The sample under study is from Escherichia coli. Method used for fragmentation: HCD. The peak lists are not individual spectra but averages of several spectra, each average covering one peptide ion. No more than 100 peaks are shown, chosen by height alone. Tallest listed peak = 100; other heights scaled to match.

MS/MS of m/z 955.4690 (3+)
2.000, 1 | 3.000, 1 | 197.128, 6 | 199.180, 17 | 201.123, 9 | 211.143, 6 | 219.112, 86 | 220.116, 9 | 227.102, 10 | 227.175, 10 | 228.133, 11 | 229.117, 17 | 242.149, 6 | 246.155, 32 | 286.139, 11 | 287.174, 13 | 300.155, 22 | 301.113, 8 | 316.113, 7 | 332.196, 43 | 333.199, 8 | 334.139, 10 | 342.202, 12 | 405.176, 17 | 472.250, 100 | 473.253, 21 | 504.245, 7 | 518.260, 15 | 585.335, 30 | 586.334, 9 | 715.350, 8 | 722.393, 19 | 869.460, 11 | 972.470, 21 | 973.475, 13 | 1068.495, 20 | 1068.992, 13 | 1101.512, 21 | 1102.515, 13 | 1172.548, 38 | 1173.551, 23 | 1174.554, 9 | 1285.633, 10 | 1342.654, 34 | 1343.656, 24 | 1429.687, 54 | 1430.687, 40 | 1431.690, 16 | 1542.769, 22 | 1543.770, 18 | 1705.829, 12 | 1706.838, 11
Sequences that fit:
- FAIIDAVNGEEYLSGLAECFHLPEAR | 99%
Modified residues: none
Molecular formula: C129H194N32O40S
Monoisotopic mass: 2863.3851 Da
Share of listed intensity explained: 89%
Species: Escherichia coli
Interpreted peaks: 246.155: y2, 472.250: y4, 585.335: y5, 722.393: y6, 869.460: y7, 972.470: y8, 1101.512: y9, 1172.548: y10, 1285.633: y11, 1342.654: y12, 1429.687: y13, 715.350: y13++, 1542.769: y14, 1705.829: y15, 219.112: b2, 332.196: b3, 199.180: int II-CO, 201.123: int LS, 211.143: int LP, 227.102: int PE, 227.175: int II, 229.117: int ID, 242.149: int GLA, 286.139: int DAV, 300.155: int IDA, 301.113: int NGE, 316.113: int GEE, 342.202: int IID, 220.116: b2 13C, 333.199: b3 13C, 473.253: y4 13C, 586.334: y5 13C, 973.475: y8 13C, 1102.515: y9 13C, 1173.551: y10 13C, 1174.554: y10 13C2, 1343.656: y12 13C, 1430.687: y13 13C, 1431.690: y13 13C2, 1543.770: y14 13C, 1706.838: y15 13C